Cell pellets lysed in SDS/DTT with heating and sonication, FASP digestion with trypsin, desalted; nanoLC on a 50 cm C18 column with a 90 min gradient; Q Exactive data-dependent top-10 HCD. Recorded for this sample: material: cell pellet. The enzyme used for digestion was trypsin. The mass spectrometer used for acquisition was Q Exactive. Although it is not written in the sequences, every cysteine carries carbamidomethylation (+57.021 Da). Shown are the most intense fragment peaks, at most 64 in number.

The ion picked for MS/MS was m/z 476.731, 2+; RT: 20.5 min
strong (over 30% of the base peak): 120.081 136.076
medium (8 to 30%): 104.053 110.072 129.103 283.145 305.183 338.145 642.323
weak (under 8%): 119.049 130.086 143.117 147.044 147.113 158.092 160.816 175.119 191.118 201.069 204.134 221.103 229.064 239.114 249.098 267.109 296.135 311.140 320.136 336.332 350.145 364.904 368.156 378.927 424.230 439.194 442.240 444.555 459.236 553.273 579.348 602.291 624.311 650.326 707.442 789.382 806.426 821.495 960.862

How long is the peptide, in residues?
Its length is 8 residues.

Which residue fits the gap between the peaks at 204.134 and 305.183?
The gap comes to 101.049. The residue that fits is threonine (T), residue mass 101.048.

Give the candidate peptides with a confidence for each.
* YFAEHTGK: very strong

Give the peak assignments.
imm(H) 110.07; imm(F) 120.08; y1-H2O 129.10; y1-NH3 130.09; imm(Y) 136.08; y1 147.11; y2 204.13; HT-H2O internal 221.10; HT internal 239.11; EH-H2O internal 249.10; EH internal 267.11; a2 283.15; HTG internal 296.14; y3 305.18; b2 311.14; AEH-H2O internal 320.14; AEH internal 338.15; EHT-H2O internal 350.15; EHT internal 368.16; y4-H2O 424.23; AEHT internal 439.19; y4 442.24; y5-H2O 553.27; y6-H2O 624.31; y6 642.32

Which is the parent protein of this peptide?
ATP-dependent Clp protease proteolytic subunit (clpP, A0A0B7GTQ8, Treponema phagedenis), residues 158 to 165.

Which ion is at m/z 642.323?
At m/z 642.323 the ion is y6, which denotes the last 6 residues (AEHTGK), charge 1+.